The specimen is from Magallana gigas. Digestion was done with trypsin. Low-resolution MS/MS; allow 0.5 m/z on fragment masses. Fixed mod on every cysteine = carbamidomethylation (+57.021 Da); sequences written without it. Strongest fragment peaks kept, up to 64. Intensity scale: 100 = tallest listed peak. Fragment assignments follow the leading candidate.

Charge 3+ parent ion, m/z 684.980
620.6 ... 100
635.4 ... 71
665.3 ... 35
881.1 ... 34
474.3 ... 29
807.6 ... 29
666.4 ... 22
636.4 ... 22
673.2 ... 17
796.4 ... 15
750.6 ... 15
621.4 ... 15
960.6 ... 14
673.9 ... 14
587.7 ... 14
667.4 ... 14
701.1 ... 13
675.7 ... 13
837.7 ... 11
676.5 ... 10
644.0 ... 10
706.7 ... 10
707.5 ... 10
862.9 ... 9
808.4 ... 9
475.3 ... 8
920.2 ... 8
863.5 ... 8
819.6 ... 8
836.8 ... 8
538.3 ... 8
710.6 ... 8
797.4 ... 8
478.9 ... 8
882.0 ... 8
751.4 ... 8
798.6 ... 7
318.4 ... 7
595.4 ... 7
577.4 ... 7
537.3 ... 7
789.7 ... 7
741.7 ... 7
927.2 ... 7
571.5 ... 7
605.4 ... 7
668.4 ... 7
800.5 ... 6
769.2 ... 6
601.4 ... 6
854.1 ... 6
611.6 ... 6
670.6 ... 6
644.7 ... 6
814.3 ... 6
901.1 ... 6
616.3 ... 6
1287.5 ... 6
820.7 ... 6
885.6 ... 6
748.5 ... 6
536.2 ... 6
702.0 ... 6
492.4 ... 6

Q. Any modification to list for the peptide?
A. Nope.

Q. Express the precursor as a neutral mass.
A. 2051.918 Da, where the mass equals 3 times (m/z − 1.00728).

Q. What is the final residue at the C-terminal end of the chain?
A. R, arginine.

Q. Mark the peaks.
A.
538.3  y4
635.4  y5 +P
318.4  y5++
748.5  y6 +L
819.6  y7 +A
478.9  y8++ +H
620.6  y10++ +PW
750.6  y12++ +EM
807.6  y13++ +N
881.1  y14++ +F
587.7  y14+++
814.3  b6
536.2  b4-H2O
665.3  b5-H2O
796.4  b6-H2O
1287.5  b10-H2O
701.1  b11-H2O++
636.4  y5 M+1

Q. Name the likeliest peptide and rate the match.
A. EYFNEMPWHALPFSER (0.99)

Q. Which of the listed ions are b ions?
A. b6.

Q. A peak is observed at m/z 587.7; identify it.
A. m/z 587.7 represents y14+++, namely the last 14 residues (FNEMPWHALPFSER), charge 3+.

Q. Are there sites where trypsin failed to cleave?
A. The peptide contains none.

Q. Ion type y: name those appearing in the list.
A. y4, y5, y6, y7, y8, y10, y12, y13 and y14.